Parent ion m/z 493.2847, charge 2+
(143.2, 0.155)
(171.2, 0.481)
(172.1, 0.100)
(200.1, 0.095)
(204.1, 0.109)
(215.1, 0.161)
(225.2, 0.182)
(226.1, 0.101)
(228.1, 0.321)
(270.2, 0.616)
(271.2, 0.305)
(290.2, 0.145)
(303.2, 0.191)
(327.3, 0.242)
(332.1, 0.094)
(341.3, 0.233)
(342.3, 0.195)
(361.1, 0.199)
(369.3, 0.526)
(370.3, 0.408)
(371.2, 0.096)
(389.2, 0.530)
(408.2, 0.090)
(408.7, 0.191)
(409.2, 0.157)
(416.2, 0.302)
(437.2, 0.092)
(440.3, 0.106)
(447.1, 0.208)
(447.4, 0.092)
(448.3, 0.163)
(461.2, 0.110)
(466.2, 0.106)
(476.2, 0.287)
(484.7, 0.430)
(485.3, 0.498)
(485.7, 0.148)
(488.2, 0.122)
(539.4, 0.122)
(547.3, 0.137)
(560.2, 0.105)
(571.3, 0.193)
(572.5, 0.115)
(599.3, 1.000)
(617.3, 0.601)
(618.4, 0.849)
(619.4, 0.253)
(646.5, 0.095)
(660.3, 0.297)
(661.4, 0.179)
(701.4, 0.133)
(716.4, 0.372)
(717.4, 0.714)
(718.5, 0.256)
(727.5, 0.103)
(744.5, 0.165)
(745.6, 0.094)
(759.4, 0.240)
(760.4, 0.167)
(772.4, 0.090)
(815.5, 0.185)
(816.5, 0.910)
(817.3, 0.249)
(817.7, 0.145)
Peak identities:
* 143.2 = a2
* 171.2 = b2
* 204.1 = y2
* 270.2 = b3
* 332.1 = y4
* 341.3 = a4
* 369.3 = b4
* 408.2 = y9^2 or b5-H2O
* 447.4 = y5
* 484.7 = precursor-H2O^2
* 485.3 = precursor-NH3^2
* 539.4 = b6
* 560.2 = y6
* 617.3 = y7
* 716.4 = y8
* 815.5 = y9
Sequences that fit:
  AVVVGLDGAGK: 99%
PTMs: none
Formula: C43H76N12O14
Error: -5.6 ppm
Bonds covered: 7 of 10
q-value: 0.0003

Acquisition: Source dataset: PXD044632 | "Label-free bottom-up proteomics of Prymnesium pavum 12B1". The sample derives from Prymnesium parvum. The proteins were cleaved with trypsin. Note that the data were acquired on Orbitrap Fusion with CID fragmentation. Fragment m/z values are accurate only to about 0.5.